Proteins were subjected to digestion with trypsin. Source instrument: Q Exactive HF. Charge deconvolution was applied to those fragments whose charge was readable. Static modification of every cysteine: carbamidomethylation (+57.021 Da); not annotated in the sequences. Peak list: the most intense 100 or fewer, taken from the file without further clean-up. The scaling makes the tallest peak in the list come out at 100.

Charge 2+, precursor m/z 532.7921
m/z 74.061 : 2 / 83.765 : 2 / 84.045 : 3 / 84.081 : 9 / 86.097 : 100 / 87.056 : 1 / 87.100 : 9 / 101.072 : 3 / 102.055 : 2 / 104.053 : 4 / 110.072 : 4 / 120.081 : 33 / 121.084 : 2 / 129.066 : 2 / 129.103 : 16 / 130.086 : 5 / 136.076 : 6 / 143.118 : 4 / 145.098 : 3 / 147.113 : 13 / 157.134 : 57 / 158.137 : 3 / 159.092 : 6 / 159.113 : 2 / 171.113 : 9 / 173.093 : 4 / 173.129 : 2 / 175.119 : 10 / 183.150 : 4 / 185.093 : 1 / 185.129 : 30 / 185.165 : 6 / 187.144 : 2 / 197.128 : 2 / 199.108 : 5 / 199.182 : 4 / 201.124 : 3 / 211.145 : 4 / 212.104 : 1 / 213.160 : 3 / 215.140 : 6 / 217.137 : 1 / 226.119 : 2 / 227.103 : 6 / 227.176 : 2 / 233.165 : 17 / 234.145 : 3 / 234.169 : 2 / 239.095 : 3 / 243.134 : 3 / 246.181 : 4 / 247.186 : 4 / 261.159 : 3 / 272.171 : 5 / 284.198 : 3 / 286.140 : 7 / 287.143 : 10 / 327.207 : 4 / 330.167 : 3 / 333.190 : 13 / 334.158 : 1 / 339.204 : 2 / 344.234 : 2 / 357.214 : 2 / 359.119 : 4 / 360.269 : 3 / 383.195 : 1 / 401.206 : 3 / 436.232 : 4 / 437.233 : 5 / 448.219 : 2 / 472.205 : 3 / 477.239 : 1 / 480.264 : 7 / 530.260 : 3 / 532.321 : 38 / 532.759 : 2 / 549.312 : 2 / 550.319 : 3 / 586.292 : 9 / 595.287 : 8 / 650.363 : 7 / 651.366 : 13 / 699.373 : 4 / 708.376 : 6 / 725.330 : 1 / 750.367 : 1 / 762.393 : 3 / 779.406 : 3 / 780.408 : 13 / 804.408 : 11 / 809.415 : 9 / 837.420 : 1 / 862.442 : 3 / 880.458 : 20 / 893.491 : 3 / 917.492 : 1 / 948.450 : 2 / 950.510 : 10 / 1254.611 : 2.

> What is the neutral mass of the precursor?
1063.570 Da, i.e. (m/z − 1.00728) × 2.

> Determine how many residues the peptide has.
9 residues.

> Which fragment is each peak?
{"147.11": "y1 +K", "333.19": "y2 +W", "480.26": "y3 +F", "595.29": "y4 +D", "708.38": "y5 +I", "809.42": "y6 +T", "880.46": "y7 +A", "185.13": "b2 +AL", "357.21": "b4 +AT", "129.10": "y1-H2O", "130.09": "y1-NH3", "862.44": "y7-H2O", "339.20": "b4-H2O", "157.13": "a2", "145.10": "int. AT-CO", "173.09": "int. AT", "187.14": "int. TI-CO", "197.13": "int. TI-H2O", "215.14": "int. TI", "330.17": "int. TID", "334.16": "int. FW", "401.21": "int. ATID", "477.24": "int. TIDF", "74.06": "immonium T", "84.08": "immonium K-NH3", "86.10": "immonium L/I", "120.08": "immonium F", "159.09": "immonium W", "87.10": "immonium L/I isotope", "121.08": "immonium F isotope", "158.14": "a2 isotope"}

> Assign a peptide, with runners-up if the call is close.
ALATIDFWK - 99%

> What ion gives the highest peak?
The m/z 86.097 peak is immonium L/I, meaning the immonium ion of leucine or isoleucine.

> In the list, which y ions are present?
y1, y2, y3, y4, y5, y6 and y7.

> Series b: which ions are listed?
b2 and b4.

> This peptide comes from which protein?
Transketolase (SMACR_04018, A0A8S8ZPE7), residues 661 to 669.